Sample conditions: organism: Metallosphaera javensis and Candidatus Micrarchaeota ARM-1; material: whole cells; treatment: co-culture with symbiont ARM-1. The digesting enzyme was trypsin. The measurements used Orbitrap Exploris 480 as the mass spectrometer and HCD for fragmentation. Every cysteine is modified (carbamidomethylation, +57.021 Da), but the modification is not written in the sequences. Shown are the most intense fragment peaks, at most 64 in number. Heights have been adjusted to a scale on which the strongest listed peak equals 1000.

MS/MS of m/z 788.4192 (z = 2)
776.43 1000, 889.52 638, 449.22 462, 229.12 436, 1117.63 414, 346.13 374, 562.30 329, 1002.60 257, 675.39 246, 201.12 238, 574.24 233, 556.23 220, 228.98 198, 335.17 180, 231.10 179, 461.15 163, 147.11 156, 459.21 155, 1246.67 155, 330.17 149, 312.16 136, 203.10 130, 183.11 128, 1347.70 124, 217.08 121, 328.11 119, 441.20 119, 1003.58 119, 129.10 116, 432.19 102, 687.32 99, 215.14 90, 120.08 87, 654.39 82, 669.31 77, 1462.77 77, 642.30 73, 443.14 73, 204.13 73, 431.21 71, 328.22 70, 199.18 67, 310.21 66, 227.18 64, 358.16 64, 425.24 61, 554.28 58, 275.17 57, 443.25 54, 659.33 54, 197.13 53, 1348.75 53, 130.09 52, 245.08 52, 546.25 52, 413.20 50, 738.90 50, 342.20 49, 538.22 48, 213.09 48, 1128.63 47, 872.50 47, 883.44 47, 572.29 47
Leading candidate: none found
Measured neutral mass: 1574.824 Da